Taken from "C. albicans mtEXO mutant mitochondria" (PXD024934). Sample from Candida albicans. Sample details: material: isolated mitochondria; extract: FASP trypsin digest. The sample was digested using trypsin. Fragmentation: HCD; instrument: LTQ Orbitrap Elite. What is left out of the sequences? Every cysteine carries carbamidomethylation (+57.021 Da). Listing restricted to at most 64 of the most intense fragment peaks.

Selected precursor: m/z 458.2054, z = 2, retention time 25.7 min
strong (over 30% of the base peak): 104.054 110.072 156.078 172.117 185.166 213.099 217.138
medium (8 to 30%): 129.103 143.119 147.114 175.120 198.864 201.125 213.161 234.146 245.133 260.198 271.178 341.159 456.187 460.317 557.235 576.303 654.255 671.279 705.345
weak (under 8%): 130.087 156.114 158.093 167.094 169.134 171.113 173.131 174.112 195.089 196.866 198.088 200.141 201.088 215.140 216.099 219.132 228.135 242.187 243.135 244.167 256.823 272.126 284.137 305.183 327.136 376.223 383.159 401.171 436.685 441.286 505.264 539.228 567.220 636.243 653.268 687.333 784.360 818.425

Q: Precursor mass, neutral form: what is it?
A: Subtract 1.00728 from the m/z and multiply the result by 2: 914.396 Da.

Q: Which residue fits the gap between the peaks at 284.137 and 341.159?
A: The gap equals 57.022 and corresponds to glycine (G), which has a residue mass of 57.021.

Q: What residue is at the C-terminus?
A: That is histidine (H).

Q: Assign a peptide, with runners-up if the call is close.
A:
- MLNTDGAGH	99%

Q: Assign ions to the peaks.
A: 156.08 -> y1+; 213.10 -> y2+; 284.14 -> y3+; 341.16 -> y4+; 456.19 -> y5+; 557.24 -> y6+; 671.28 -> y7+; 784.36 -> y8+; 245.13 -> b2+; 195.09 -> y2-H2O+; 539.23 -> y6-H2O+; 653.27 -> y7-H2O+; 654.26 -> y7-NH3+; 327.14 -> y7-H2O++; 217.14 -> a2+; 198.09 -> internal NT-H2O; 200.14 -> internal LN-CO; 216.10 -> internal NT; 228.14 -> internal LN; 104.05 -> immonium M; 110.07 -> immonium H

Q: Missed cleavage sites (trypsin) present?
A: Missed cleavages: none.

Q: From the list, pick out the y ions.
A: y1, y2, y3, y4, y5, y6, y7 and y8.

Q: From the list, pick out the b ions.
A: b2.

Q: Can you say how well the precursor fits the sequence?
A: +5.1 ppm, based on a calculated m/z of 458.2031.